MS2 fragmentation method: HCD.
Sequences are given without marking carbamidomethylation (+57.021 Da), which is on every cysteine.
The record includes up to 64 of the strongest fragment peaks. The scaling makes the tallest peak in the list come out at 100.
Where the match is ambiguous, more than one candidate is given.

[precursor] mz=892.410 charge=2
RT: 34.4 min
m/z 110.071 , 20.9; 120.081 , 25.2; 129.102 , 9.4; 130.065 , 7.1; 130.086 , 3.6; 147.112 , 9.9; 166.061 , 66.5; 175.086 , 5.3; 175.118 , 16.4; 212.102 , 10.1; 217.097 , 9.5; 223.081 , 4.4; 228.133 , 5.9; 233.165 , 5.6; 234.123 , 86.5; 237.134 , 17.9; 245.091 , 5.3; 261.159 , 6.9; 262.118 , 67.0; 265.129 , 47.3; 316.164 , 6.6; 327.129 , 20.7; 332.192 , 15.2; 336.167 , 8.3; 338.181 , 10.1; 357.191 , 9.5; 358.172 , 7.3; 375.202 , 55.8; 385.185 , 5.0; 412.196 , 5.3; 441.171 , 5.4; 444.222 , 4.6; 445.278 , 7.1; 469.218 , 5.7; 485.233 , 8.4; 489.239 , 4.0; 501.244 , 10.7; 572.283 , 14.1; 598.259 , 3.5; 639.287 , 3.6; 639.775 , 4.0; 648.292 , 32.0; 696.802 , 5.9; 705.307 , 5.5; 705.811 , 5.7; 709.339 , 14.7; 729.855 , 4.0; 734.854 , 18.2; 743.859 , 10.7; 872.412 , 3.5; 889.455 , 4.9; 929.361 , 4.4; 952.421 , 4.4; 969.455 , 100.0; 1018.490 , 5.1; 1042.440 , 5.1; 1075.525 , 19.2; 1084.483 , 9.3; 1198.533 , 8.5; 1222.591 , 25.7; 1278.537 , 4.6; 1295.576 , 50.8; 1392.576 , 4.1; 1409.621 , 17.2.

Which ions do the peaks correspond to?
175.118  y1 +R
338.181  y2 +Y
501.244  y3 +Y
572.283  y4 +A
709.339  y5 +H
969.455  y7 +PY
485.233  y7^2
1084.483  y8 +D
1198.533  y9 +N
1295.576  y10 +P
648.292  y10^2
1409.621  y11 +N
705.307  y11^2
262.118  b2 +NF
375.202  b3 +L
489.239  b4 +N
952.421  y7-17
639.287  y10-18^2
639.775  y10-17^2
696.802  y11-17^2
245.091  b2-17
357.191  b3-18
358.172  b3-17
598.259  b10-17^2
234.123  a2
212.102  internal-NP
228.133  internal-LN
233.165  internal-FL-28
261.159  internal-FL
327.129  internal-PND
441.171  internal-NPND
469.218  internal-PYHA
110.071  imm H
120.081  imm F
705.811  y11^2 13C

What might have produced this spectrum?
NFLNPNDPYHAYYR - 99%

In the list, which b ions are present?
b2, b3 and b4.